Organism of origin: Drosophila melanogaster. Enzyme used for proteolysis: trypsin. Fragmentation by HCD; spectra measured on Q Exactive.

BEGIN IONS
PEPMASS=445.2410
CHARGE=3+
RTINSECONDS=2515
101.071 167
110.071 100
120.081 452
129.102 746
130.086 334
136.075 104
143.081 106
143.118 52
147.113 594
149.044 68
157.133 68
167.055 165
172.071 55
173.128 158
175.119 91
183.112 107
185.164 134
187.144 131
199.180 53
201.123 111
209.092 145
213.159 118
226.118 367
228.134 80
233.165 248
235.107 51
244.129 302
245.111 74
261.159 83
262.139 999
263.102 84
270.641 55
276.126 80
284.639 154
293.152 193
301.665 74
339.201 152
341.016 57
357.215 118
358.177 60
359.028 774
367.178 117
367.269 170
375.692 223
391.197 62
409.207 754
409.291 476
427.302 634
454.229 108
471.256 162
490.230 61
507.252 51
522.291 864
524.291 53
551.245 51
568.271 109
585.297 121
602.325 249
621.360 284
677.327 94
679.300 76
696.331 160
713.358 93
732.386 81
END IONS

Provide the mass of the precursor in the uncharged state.
Multiplying (m/z − 1.00728) by 3 gives a neutral mass of 1332.701 Da.

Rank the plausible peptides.
DKLNNQVLFDK
Confidence in the match: near certain
Next best: n/a

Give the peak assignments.
147.113 y1, 262.139 y2, 409.207 y3, 522.291 y4, 621.360 y5, 244.129 b2, 357.215 b3, 471.256 b4, 585.297 b5, 293.152 b5(2+), 713.358 b6, 129.102 y1-H2O, 130.086 y1-NH3, 245.111 y2-NH3, 391.197 y3-H2O, 732.386 y6-NH3, 226.118 b2-H2O, 339.201 b3-H2O, 454.229 b4-NH3, 568.271 b5-NH3, 284.639 b5-NH3(2+), 696.331 b6-NH3, 185.164 internal-VL-CO, 213.159 internal-VL, 228.134 internal-LN, 233.165 internal-LF-CO, 235.107 internal-FD-CO, 261.159 internal-LF, 263.102 internal-FD, 101.071 imm(Q), 120.081 imm(F)

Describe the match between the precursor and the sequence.
Calc. m/z 445.2419, error -1.9 ppm.